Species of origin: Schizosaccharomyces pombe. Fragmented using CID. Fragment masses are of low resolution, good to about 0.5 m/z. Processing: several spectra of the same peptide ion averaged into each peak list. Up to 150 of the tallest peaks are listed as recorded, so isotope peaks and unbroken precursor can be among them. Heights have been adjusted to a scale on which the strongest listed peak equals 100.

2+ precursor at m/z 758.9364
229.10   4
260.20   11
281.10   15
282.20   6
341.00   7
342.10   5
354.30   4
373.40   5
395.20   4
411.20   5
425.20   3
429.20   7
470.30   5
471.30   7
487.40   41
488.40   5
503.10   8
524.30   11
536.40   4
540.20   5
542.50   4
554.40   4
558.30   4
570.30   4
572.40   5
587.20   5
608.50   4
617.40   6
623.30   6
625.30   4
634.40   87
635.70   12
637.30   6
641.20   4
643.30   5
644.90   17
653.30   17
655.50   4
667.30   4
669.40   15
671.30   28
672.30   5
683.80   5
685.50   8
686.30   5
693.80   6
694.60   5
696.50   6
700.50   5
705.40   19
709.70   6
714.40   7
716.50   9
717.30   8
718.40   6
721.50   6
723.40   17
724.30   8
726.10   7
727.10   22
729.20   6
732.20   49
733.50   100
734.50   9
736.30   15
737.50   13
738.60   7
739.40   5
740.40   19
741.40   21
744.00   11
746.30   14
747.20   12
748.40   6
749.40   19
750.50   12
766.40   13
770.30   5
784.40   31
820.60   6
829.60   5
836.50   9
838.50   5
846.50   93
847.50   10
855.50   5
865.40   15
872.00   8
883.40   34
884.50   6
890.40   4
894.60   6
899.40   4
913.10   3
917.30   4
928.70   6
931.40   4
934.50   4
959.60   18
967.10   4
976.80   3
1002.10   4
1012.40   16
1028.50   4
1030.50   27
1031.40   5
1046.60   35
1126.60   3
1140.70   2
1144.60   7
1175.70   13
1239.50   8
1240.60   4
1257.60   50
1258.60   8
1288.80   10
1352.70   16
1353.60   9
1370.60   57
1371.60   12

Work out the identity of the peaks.
y2+ at 260.20, y4+ at 487.40, y5+ at 634.40, y6+ at 733.50, y7+ at 846.50, y8+ at 959.60, y9+ at 1046.60, y9++ at 524.30, y10+ at 1175.70, y11+ at 1288.80, y11++ at 644.90, b2+ at 229.10, b4+ at 471.30, b5+ at 558.30, b6+ at 671.30, b7+ at 784.40, b8+ at 883.40, b9+ at 1030.50, b10+ at 1144.60, b11+ at 1257.60, b12+ at 1370.60, y4-NH3+ at 470.30, y9-H2O+ at 1028.50, b5-H2O+ at 540.20, b6-H2O+ at 653.30, b7-H2O+ at 766.40, b8-H2O+ at 865.40, b10-H2O+ at 1126.60, b12-H2O+ at 1352.70, a6+ at 643.30, a8+ at 855.50, y4+ isotope at 488.40, b6+ isotope at 672.30, y6+ isotope at 734.50, y7+ isotope at 847.50, b8+ isotope at 884.50, b9+ isotope at 1031.40, b11+ isotope at 1258.60, b12-H2O+ isotope at 1353.60, b12+ isotope at 1371.60

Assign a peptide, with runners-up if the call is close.
VELESLLVM(+15.99)NIIK
Reliability: confident
Alternative assignments: -

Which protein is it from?
Eukaryotic translation initiation factor 3 subunit H (eif3h, Q9UT48), residues 20 to 32.

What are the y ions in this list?
y2, y4, y5, y6, y7, y8, y9, y10 and y11.

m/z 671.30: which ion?
That peak, m/z 671.30, is b6+: the first 6 residues (VELESL), charge 1+.